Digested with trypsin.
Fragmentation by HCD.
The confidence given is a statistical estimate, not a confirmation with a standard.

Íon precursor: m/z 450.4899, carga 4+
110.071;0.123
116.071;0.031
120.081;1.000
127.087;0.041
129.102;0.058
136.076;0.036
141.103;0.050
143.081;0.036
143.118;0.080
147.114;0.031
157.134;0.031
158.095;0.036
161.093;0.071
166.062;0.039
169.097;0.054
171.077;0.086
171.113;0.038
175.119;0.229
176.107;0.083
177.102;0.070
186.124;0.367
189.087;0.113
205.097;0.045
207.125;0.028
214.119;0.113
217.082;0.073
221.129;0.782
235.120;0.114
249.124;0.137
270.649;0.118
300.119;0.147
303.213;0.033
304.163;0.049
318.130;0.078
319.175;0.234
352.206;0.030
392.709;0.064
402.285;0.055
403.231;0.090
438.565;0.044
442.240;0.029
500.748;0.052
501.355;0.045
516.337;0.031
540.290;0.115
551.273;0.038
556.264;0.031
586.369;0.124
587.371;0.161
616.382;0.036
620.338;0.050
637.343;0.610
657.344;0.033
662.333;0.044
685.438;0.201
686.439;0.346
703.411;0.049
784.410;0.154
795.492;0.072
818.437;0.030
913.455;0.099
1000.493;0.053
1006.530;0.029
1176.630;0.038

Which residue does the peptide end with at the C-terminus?
It is arginine (R).

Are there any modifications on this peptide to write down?
The answer is no.

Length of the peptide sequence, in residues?
17 residues long.

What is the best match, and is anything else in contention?
#1 FGAIPHGLSTDSDVVKR, 0.99

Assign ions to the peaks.
* 110.07 = immonium H
* 120.08 = immonium F
* 158.10 = y1-NH3+
* 175.12 = y1+
* 177.10 = a2+
* 205.10 = b2+
* 303.21 = y2+
* 352.21 = y6++
* 402.29 = y3+
* 438.57 = y12+++
* 501.36 = y4+
* 616.38 = y5+
* 657.34 = y12++
* 662.33 = b7-H2O+
* 703.41 = y6+
* 818.44 = y7+
* 1006.53 = y9+
* 1176.63 = y11+
Further peaks fit a co-eluting peptide: TFTSEFPHVER (3+), giving b2+ 249.12, y2+ 304.16, y3+ 403.23, y4+ 540.29, y5+ 637.34, y6+ 784.41, y7+ 913.46, y8+ 1000.49